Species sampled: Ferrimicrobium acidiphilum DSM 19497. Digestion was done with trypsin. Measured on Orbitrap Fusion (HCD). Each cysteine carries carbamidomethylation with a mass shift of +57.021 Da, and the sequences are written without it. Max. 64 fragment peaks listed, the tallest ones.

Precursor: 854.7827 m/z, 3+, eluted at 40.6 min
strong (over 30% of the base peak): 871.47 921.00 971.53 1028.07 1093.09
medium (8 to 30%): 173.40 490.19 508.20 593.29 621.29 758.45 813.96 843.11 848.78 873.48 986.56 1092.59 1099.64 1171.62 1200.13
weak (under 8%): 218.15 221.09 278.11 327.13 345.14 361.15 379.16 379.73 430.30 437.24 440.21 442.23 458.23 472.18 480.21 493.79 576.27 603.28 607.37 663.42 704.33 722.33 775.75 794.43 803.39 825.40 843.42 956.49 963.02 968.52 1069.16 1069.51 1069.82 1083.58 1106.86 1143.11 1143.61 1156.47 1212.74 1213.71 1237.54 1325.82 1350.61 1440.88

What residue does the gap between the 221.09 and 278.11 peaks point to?
Spacing 57.02 -> glycine (G), residue mass 57.02.

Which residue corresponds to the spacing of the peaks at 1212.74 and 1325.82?
The distance between the peaks is 113.08, which fits the residue mass of leucine or isoleucine (L/I), 113.08.

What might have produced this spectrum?
1. YGGTEITVDGEDLLILN[Deamidated]GRDVLAK (confidence 0.99)

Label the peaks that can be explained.
y_18(2+) (971.53), y_19(2+) (1028.07), y_16(2+) (871.47), y_20(2+)+i (1093.09), y_17(2+) (921.00), y_8 (873.48), y_15(2+) (813.96), y_20(2+) (1092.59), y_7 (758.45), y_9 (986.56), a_6 (593.29), p-H2O(3+) (848.78), b_5 (508.20), b_5-H2O (490.19), b_6 (621.29), y_23(2+) (1200.13), y_10 (1099.64), y_22(2+) (1171.62), b_6-H2O (603.28), y_7(2+) (379.73), b_4-H2O (361.15), y_11 (1212.74), b_4 (379.16), y_9(2+) (493.79), y_18-NH3(2+) (963.02), y_20-H2O(2+) (1083.58), y_21(2+)+i (1143.61), b_2 (221.09), b_3 (278.11), b_8-H2O (803.39), b_7-H2O (704.33), y_8(2+) (437.24), b_7 (722.33), y_2 (218.15), y_4 (430.30), GGTE internal (345.14), a_5 (480.21), y_21(2+) (1143.11), y_12(2+) (663.42), b_13 (1350.61), y_12 (1325.82)

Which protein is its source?
Co-chaperonin GroES (groS1, A0A0D8FX15), residues 71 to 94.